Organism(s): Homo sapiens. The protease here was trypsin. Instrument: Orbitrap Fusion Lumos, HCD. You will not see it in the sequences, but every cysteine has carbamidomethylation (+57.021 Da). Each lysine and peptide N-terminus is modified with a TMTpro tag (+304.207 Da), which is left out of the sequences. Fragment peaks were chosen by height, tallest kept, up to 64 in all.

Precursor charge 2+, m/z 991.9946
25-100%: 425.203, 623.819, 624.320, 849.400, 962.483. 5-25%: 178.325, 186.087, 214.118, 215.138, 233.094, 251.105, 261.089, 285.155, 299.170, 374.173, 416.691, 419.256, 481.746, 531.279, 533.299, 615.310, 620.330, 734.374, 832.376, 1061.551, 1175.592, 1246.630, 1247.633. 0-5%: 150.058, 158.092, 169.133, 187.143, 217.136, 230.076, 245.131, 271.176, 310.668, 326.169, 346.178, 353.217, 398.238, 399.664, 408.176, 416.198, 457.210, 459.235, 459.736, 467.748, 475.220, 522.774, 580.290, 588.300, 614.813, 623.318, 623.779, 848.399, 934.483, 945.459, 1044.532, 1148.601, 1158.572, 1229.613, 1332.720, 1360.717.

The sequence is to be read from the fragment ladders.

Precursor m/z 991.9946, charge 2+, neutral mass 1981.975 Da.

b ladder from the N-terminus, baseline proton = 1.007:
b1 419.256: +418.249 = N with the terminal +304.21
b2 533.299: +114.043 = N
b3 620.330: +87.031 = S
b4 734.374: +114.044 = N
b5 849.400: +115.026 = D
b6 962.483: +113.083 = L/I
b7 1061.551: +99.068 = V
b8 1175.592: +114.041 = N
b9 1246.630: +71.038 = A
Difference between MH+ less water and the last b ion: 718.34 = an open gap

These singly charged ions give only part of the sequence: NNSNDLVNA{718.34}. L = Leu or Ile.

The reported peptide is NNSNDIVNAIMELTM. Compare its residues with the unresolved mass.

- IMELTM: calculated 718.339, observed 718.34
Whole peptide: calculated 1981.977 Da, measured 1981.975.

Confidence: 99%
Assigned peaks:
150.06,y1
251.11,y2
419.26,b1
533.30,b2
620.33,b3
734.37,b4
849.40,b5
962.48,b6
1061.55,b7
1175.59,b8
1246.63,b9
233.09,y2-18
346.18,y3-18
475.22,y4-18
832.38,b5-17
945.46,b6-17
1044.53,b7-17
1158.57,b8-17
1229.61,b9-17
934.48,a6
158.09,NA-28 internal
186.09,NA internal
187.14,LT-28 internal
214.12,VN internal
215.14,LT internal
217.14,IM-28 internal
230.08,ND internal
245.13,IM internal
261.09,ME internal
285.16,VNA internal
299.17,NAI internal
374.17,IME internal
398.24,IVNA internal
1247.63,b9 iso1